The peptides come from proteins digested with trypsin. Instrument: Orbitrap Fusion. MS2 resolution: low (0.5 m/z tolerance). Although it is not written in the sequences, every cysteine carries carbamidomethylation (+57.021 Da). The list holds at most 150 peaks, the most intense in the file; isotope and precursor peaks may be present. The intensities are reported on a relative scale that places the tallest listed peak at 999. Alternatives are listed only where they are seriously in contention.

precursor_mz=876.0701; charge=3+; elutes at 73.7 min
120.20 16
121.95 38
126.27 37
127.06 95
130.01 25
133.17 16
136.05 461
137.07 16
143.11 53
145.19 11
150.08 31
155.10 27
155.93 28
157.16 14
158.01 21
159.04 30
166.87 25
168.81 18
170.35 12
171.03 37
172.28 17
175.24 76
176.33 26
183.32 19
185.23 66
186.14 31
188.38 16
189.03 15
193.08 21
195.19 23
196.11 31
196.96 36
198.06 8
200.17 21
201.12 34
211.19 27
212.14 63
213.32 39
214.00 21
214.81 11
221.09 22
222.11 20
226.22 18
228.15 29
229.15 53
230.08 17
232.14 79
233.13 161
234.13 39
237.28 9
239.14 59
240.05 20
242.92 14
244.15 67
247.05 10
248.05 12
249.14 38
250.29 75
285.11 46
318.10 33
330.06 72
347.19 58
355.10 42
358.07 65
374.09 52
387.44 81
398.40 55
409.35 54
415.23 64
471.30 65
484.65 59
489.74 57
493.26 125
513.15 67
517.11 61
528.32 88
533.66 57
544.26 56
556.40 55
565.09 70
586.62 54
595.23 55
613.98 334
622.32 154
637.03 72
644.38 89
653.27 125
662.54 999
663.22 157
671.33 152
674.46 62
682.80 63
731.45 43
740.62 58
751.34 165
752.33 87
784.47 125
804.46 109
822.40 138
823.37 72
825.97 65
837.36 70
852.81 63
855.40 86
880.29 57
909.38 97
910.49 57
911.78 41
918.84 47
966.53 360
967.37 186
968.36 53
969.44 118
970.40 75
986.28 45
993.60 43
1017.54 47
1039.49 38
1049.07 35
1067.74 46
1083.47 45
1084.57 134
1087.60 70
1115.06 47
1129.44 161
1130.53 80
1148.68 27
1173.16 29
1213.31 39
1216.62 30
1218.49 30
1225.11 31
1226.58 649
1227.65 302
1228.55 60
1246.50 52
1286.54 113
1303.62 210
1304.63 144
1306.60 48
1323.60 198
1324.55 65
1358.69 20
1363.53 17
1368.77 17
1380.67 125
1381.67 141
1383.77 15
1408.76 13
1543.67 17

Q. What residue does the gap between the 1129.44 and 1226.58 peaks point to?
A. The gap is 97.14, which matches proline (P), residue mass 97.05.

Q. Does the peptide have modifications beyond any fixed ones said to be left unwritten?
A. No, none.

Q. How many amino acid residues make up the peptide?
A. Residues: 24.

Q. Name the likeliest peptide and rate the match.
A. GITHFDLANNYGPPYGSAEENFGR
Conf.: 0.99

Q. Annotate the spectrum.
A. 175.24 (y1 +R); 232.14 (y2 +G); 493.26 (y4 +NF); 622.32 (y5 +E); 751.34 (y6 +E); 822.40 (y7 +A); 909.38 (y8 +S); 966.53 (y9 +G); 1129.44 (y10 +Y); 1226.58 (y11 +P); 613.98 (y11^2); 1323.60 (y12 +P); 662.54 (y12^2); 1380.67 (y13 +G); 1543.67 (y14 +Y); 409.35 (b4); 556.40 (b5 +F); 671.33 (b6 +D); 784.47 (b7 +L); 855.40 (b8 +A); 1083.47 (b10 +NN); 1303.62 (b12 +YG); 804.46 (y7-H2O); 143.11 (a2); 244.15 (a3); 528.32 (a5); 653.27 (b6-H2O or y12-H2O^2); 969.44 (b9 or y18-H2O^2); 136.05 (imm(Y)); 752.33 (y6+i); 823.37 (y7+i); 910.49 (y8+i); 967.37 (y9+i); 1130.53 (y10+i); 1227.65 (y11+i); 1304.63 (b12+i); 1324.55 (y12+i)